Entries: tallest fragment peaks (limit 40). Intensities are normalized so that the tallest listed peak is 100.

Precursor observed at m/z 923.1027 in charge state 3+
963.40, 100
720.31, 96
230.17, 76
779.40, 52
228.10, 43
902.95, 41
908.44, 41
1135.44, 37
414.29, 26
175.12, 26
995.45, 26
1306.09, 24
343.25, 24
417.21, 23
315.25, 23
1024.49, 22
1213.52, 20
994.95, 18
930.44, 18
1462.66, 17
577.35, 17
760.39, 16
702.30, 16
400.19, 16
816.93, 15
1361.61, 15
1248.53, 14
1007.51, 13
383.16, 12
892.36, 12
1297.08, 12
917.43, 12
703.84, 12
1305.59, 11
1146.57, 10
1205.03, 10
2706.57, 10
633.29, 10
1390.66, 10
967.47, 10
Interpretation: [+229.1629]-IAYSDEVRNELLGDAGN[+0.9840]SSENQR (confident)
Elemental formula: C111[13C]4H184N33[15N]O45 | Explained intensity: 82% | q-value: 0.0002 | From protein: Vesicle transport through interaction with t-SNAREs homolog 1A (Vti1a, O89116) | Precursor neutral mass: 2766.286 Da | Order not fixed by the main ion series: S4-D5, R8-E10, G13-D14, G16-N17, S19-E20, N21-Q22
Annotation: 963.40 [y9], 720.31 [y6], 230.17 [cleaved tag], 779.40 [b5], 902.95 [b14++], 908.44 [b6], 1135.44 [y11], 414.29 [b2], 175.12 [y1], 995.45 [y18++ M+1], 343.25 [b1], 417.21 [y3], 315.25 [a1], 1024.49 [b17++], 994.95 [y18++], 930.44 [y17++], 577.35 [b3], 760.39 [b11++], 702.30 [y6-H2O], 400.19 [y3-NH3], 816.93 [b12++], 1361.61 [y13], 1248.53 [y12], 1007.51 [b7], 892.36 [y8], 917.43 [parent-NH3+++], 703.84 [b10++], 1146.57 [b8-NH3], 633.29 [y5]

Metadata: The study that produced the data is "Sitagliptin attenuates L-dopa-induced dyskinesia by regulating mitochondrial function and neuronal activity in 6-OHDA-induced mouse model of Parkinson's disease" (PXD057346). The sample comes from Mus musculus. Sample details: run type: fraction series; material: striatum; mixed conditions: vehicle + L-dopa and sitagliptin + L-dopa; fraction: fraction 05. The digestion used trypsin. Which instrument and fragmentation? Orbitrap Exploris 240 and HCD.